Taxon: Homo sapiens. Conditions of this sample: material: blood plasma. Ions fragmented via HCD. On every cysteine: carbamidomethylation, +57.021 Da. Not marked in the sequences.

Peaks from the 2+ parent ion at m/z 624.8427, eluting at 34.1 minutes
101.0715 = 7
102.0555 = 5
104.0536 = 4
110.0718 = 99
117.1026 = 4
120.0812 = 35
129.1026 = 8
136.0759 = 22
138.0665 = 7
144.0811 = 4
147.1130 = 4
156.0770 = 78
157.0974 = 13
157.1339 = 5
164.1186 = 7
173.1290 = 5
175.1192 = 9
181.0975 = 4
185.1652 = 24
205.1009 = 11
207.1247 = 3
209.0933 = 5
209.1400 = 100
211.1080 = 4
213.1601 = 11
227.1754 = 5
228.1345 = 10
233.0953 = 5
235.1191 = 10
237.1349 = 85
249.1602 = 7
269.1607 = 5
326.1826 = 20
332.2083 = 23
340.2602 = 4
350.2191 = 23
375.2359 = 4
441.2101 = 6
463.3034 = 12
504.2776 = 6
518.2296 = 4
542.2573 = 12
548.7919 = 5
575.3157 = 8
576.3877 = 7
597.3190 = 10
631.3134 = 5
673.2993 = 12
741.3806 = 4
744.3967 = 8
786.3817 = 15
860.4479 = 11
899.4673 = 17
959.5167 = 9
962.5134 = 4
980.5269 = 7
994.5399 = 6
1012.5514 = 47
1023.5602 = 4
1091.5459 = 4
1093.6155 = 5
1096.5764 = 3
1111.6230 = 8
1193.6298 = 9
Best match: HVIILMTDGLH (firm, 99%)
Modifications: none
Monoisotopic mass: 1247.6696 Da
Share of listed intensity explained: 71%
From protein: Complement factor B (CFB, P00751)
Residues: 382-392
Species: Homo sapiens
Measured neutral mass: 1247.671 Da
Residues whose order the peaks leave open: none
What each peak is:
101.0715 = 7 ?
102.0555 = 5 ?
104.0536 = 4 imm(M)
110.0718 = 99 imm(H)
117.1026 = 4 ?
120.0812 = 35 ?
129.1026 = 8 ?
136.0759 = 22 ?
138.0665 = 7 y1-H2O
144.0811 = 4 ?
147.1130 = 4 ?
156.0770 = 78 y1
157.0974 = 13 ?
157.1339 = 5 ?
164.1186 = 7 ?
173.1290 = 5 ?
175.1192 = 9 ?
181.0975 = 4 ?
185.1652 = 24 int(VI-CO)
205.1009 = 11 int(MT-CO)
207.1247 = 3 ?
209.0933 = 5 ?
209.1400 = 100 a2
211.1080 = 4 ?
213.1601 = 11 int(VI)
227.1754 = 5 int(II)
228.1345 = 10 ?
233.0953 = 5 int(MT)
235.1191 = 10 ?
237.1349 = 85 b2
249.1602 = 7 ?
269.1607 = 5 y2
326.1826 = 20 y3
332.2083 = 23 b3-H2O
340.2602 = 4 int(IIL)
350.2191 = 23 b3
375.2359 = 4 ?
441.2101 = 6 y4
463.3034 = 12 b4
504.2776 = 6 ?
518.2296 = 4 ?
542.2573 = 12 y5
548.7919 = 5 ?
575.3157 = 8 ?
576.3877 = 7 b5
597.3190 = 10 ?
631.3134 = 5 ?
673.2993 = 12 y6
741.3806 = 4 ?
744.3967 = 8 ?
786.3817 = 15 y7
860.4479 = 11 ?
899.4673 = 17 y8
959.5167 = 9 ?
962.5134 = 4 b9-H2O
980.5269 = 7 b9
994.5399 = 6 y9-H2O
1012.5514 = 47 y9
1023.5602 = 4 ?
1091.5459 = 4 ?
1093.6155 = 5 b10
1096.5764 = 3 ?
1111.6230 = 8 y10
1193.6298 = 9 ?